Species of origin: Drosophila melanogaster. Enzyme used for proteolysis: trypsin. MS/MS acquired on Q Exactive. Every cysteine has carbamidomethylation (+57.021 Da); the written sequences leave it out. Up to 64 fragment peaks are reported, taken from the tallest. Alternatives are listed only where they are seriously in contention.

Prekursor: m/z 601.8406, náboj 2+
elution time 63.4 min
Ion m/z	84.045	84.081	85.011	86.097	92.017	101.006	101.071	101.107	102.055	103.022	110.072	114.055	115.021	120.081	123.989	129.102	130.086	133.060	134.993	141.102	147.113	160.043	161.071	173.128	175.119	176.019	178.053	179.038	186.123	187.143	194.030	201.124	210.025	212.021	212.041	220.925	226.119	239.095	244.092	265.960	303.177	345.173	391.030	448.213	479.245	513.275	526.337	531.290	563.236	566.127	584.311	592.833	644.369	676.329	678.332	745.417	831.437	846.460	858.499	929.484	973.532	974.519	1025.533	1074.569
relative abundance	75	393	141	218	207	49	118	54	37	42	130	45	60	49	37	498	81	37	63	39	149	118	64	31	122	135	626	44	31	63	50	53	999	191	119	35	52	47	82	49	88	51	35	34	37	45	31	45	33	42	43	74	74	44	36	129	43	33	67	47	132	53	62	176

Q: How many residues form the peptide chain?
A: Residue count: 10.

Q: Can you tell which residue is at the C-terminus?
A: Arginine (R).

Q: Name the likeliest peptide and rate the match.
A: KTDLTLVEQR (confident)

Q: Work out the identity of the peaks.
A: 84.045 is immonium E-H2O, 84.081 is immonium K-NH3, 86.097 is immonium L/I, 101.071 is immonium Q, 101.107 is a1, 102.055 is immonium E, 175.119 is y1, 303.177 is y2, 345.173 is b3, 513.275 is y4-H2O, 531.290 is y4, 592.833 is p-H2O 2+, 644.369 is y5, 745.417 is y6, 858.499 is y7, 973.532 is y8, 1074.569 is y9

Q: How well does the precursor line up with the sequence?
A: Referenced to the computed m/z of 601.8406, the error is 0.0 ppm.

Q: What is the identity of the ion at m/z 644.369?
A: m/z 644.369 represents y5, namely the last 5 residues (LVEQR), charge 1+.

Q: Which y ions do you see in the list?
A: y1, y2, y4, y5, y6, y7, y8 and y9.

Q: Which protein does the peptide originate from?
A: ATP-dependent RNA helicase DHX8 (pea, A1Z9L3), residues 574 to 583.